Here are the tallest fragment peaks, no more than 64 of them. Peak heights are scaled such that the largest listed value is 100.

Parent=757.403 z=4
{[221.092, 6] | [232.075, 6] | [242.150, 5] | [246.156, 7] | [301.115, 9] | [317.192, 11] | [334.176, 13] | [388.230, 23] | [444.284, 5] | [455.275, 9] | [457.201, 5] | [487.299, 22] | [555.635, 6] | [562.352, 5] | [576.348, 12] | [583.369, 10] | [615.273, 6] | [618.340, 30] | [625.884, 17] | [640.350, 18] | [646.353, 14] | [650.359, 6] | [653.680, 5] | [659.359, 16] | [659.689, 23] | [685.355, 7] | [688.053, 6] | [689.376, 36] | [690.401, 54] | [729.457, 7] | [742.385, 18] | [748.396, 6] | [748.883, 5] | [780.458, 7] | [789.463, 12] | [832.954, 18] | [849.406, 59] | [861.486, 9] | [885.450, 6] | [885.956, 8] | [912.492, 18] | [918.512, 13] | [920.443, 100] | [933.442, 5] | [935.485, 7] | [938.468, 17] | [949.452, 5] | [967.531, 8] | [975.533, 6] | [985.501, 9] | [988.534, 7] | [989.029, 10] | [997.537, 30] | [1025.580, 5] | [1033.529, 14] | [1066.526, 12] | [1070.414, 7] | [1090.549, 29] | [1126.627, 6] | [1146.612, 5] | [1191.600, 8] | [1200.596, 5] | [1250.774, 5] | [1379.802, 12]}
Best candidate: RGQIKPGVTTLVEPTSGNTGIAC(+57.02)AMVAAAR
Match confidence: 99%
Elemental formula: C127H220N40O41S2
Calculated mass: 3025.5801 Da
Backbone bonds with an ion: 18 of 29
Source protein: Cysteine synthase (CYS, D7G5F6)
Residues: 82-111
Protein's organism: Ectocarpus siliculosus
Precursor neutral mass: 3025.583 Da
Explained peaks: 246.156 [y2] | 317.192 [y3] | 388.230 [y4] | 487.299 [y5] | 618.340 [y6] | 689.376 [y7] | 849.406 [y8] | 920.443 [y9] | 1033.529 [y10] | 1090.549 [y11] | 1191.600 [y12] | 455.275 [b4] | 583.369 [b5] | 576.348 [b11^2] | 625.884 [b12^2] | 1379.802 [b13] | 690.401 [b13^2] | 789.463 [b15^2] | 861.486 [b17^2] | 918.512 [b18^2] | 646.353 [b19^3] | 997.537 [b20^2] | 780.458 [b15-H2O^2] | 988.534 [b20-H2O^2] | 989.029 [b20-NH3^2] | 232.075 [int AC(+57.02)] | 242.150 [int QI] | 457.201 [int PTSGN]

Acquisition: The analysed material came from Ectocarpus siliculosus. Conditions of this sample: strain: Ec32; material: histones from isolated nuclei; extract: acid-extracted histones, SDS-PAGE gel band, protease digest. Protein digestion was performed with trypsin. For these measurements the instrument was Q Exactive HF-X and fragmentation was done by HCD.